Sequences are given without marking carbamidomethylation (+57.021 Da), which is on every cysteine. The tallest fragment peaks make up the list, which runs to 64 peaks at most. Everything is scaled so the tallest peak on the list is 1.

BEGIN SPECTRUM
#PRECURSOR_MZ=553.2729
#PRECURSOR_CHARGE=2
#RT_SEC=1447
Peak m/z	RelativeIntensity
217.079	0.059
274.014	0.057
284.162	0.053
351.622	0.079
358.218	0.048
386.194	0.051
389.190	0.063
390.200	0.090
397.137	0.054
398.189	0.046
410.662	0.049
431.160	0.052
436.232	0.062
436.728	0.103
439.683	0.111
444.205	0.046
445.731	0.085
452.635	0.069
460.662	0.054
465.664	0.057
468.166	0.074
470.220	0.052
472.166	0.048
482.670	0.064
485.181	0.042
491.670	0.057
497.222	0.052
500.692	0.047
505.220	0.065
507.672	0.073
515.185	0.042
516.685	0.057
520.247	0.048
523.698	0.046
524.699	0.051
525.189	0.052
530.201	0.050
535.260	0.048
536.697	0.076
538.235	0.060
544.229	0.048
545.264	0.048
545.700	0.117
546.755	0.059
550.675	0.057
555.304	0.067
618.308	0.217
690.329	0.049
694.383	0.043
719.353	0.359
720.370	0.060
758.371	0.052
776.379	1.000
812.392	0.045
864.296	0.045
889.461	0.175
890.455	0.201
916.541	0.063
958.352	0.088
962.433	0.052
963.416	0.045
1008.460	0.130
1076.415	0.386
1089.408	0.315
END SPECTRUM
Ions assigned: y(4) = 390.200; y(5) = 505.220; y(6) = 618.308; y(7) = 719.353; y(8) = 776.379; y(9) = 889.461; b(2) = 217.079; y(8)-H2O = 758.371; y(9)-H2O 2+ = 436.232; y(9)-NH3 2+ = 436.728; b(5)-H2O = 470.220
Ranked matches:
1. DTIGTIDEGGK	99%
Modifications: none
Precursor error: +1.2 ppm
Share of listed intensity explained: 37%
Bond coverage: 6 of 10
Observed mass: 1104.531 Da

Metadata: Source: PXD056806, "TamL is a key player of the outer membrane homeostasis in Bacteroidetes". Source species: Flavobacterium johnsoniae. Enzyme used for proteolysis: trypsin. The instrument used was timsTOF Pro.